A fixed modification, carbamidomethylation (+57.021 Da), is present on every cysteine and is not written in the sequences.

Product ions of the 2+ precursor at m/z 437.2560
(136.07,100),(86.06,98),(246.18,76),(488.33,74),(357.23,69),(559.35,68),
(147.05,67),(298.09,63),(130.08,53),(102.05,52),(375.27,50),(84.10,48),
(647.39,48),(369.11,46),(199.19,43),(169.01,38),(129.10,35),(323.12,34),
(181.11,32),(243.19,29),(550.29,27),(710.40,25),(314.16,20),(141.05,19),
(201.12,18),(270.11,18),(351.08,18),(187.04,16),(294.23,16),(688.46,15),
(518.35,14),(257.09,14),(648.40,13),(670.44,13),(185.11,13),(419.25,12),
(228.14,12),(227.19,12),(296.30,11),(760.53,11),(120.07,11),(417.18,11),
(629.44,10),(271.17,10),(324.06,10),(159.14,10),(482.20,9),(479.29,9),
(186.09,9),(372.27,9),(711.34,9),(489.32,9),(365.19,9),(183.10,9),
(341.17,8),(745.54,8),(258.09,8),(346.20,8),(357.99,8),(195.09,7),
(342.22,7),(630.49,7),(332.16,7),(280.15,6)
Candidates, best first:
1) AGKELEVK	fairly high, 90%
Modifications: none | Formula: C38H68N10O13 | Calculated monoisotopic mass: 872.4967 Da | Precursor error: +0.8 ppm | Backbone bonds with an ion: 6 of 7 | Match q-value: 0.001 | Source protein: Cilia- and flagella-associated protein 157 (CFAP157, Q5JU67) | Protein positions: 10-17
Annotated peaks:
| m/z | ion |
|---|---|
| 147.05 | y1 |
| 246.18 | y2 |
| 375.27 | y3 |
| 488.33 | y4 |
| 745.54 | y6 |
| 129.10 | b2 |
| 257.09 | b3 |
| 228.14 | y2-H2O |
| 482.20 | b5-NH3 |
| 710.40 | b7-NH3 |
| 86.06 | imm L/I |
| 489.32 | y4 M+1 |
| 711.34 | b7-NH3 M+1 |

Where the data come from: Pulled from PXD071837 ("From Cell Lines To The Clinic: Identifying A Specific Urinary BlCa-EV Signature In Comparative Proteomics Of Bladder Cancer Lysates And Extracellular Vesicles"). The sample was taken from Homo sapiens. enzyme=trypsin. The fragmentation method was HCD, and the measurements were made on Orbitrap Eclipse. Expect fragment mass errors of up to 0.5 m/z.